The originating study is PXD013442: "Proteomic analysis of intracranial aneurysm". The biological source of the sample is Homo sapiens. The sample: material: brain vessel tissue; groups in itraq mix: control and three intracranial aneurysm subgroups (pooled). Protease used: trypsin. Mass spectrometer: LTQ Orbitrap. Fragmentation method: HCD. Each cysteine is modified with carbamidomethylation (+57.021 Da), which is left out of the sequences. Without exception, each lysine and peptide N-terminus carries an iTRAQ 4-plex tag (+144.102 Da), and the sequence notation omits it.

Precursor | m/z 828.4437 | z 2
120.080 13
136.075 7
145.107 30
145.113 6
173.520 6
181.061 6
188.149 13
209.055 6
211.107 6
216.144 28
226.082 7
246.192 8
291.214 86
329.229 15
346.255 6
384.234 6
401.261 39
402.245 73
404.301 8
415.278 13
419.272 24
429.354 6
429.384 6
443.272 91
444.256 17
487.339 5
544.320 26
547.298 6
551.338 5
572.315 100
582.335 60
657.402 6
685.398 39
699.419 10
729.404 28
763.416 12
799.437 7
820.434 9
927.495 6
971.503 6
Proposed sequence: ALNEINQFYQK
Probability correct: 90%
Other contenders: none
Precursor mass error: -11.7 ppm
Bond coverage: 10 of 10
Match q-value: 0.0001
Protein: Alpha-S2-casein (CSN1S2, P02663)
Taxon: Bos taurus
Precursor neutral mass: 1654.873 Da
Order not fixed by the main ion series: none
Explained peaks: {"y1+": 291.214, "y2+": 419.272, "y3+": 582.335, "y4+": 729.404, "y6+": 971.503, "b1+": 216.144, "b2+": 329.229, "b3+": 443.272, "b4+": 572.315, "b5+": 685.398, "b6+": 799.437, "b7+": 927.495, "y2-H2O+": 401.261, "y2-NH3+": 402.245, "a1+": 188.149, "a3+": 415.278, "a4+": 544.320, "a5+": 657.402, "F immonium": 120.080, "Y immonium": 136.075, "intact tag": 145.107}